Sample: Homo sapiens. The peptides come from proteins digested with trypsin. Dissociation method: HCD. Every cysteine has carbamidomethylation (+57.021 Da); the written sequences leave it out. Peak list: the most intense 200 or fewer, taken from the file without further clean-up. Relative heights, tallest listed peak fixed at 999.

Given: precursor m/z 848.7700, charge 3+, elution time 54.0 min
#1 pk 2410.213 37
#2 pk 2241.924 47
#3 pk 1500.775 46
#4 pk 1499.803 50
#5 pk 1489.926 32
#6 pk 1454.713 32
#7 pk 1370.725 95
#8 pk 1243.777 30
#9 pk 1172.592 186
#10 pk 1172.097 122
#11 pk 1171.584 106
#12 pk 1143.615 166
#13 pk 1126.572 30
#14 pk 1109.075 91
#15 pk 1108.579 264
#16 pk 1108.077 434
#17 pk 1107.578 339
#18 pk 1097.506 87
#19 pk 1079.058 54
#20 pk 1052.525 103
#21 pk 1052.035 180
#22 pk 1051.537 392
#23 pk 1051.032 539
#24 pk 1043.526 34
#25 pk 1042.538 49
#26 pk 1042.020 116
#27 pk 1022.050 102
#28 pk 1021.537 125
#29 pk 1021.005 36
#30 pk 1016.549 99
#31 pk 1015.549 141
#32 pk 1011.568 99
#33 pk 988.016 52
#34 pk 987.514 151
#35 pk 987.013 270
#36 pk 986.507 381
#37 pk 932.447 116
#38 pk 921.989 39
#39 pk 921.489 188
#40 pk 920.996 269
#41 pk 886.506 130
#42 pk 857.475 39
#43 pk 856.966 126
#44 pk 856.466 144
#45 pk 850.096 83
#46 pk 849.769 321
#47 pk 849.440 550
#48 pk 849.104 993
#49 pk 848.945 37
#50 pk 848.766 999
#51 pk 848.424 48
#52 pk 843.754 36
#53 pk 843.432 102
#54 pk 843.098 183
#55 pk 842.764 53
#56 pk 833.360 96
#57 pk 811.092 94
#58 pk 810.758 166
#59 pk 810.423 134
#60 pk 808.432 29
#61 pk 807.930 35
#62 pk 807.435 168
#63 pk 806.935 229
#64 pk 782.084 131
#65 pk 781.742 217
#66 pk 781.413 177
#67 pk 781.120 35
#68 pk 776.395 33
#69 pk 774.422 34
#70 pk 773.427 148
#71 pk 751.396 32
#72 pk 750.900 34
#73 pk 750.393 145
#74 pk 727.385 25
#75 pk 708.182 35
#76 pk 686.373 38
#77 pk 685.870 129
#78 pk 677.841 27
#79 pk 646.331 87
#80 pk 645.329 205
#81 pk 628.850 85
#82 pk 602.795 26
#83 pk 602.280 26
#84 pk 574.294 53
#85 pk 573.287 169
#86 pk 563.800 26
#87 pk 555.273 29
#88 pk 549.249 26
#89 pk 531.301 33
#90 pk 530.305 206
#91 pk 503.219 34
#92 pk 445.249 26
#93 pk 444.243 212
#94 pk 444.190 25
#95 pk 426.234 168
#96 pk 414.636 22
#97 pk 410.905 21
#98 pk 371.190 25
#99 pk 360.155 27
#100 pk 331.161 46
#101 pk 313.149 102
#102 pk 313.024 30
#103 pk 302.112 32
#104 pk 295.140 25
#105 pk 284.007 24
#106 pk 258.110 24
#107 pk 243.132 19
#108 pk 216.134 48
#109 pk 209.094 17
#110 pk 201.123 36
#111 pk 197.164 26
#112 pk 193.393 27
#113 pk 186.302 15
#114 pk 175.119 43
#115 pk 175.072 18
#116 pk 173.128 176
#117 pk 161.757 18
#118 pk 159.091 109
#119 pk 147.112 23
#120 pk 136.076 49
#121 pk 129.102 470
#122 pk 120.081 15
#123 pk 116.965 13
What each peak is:
y1: 175.119
y4: 530.305
y5: 645.329
y6: 773.427
y7: 886.506
y8: 1015.549
y9: 1143.615
y10++: 628.850
y11: 1370.725
y11++: 685.870
y12: 1499.803
y12++: 750.393
y13++: 806.935
y14++: 856.466
y15++: 920.996
y16++: 986.507
y17++: 1051.032
y18++: 1107.578
y19+++: 781.413
y20+++: 810.423
b3: 331.161
b4: 444.243
b5: 573.287
b7: 833.360
b8: 932.447
y9-NH3: 1126.572
y9-NH3++: 563.800
y17-H2O++: 1042.020
b3-H2O: 313.149
b4-H2O: 426.234
b5-H2O: 555.273
a2: 175.072
precursor-H2O+++: 842.764
precursor-NH3+++: 843.098
precursor+++: 848.766
SK internal: 216.134
LE internal: 243.132
QE internal: 258.110
LQE internal: 371.190
LEME internal: 503.219
b4 M+1: 445.249
b5 M+1: 574.294
y5 M+1: 646.331
y11++ M+1: 686.373
y12++ M+1: 750.900
y12++ M+2: 751.396
y19+++ M+1: 781.742
y19+++ M+2: 782.084
y13++ M+1: 807.435
y13++ M+2: 807.930
y13++ M+3: 808.432
y20+++ M+1: 810.758
y20+++ M+2: 811.092
precursor-NH3+++ M+1: 843.432
precursor+++ M+1: 849.104
precursor+++ M+2: 849.440
precursor+++ M+3: 849.769
y14++ M+1: 856.966
y14++ M+2: 857.475
y16++ M+1: 987.013
y16++ M+2: 987.514
y16++ M+3: 988.016
y8 M+1: 1016.549
y17++ M+1: 1051.537
y17++ M+2: 1052.035
y18++ M+1: 1108.077
y18++ M+2: 1108.579
y18++ M+3: 1109.075
Potential peptides:
* DSKLEMEVLENLQELKDLNQR, 99%
PTMs: none
Molecular formula: C107H182N30O39S
From protein: Splicing factor YJU2 (YJU2, Q9BW85)
Location: 143-163
Species: Homo sapiens
Measured neutral mass: 2543.288 Da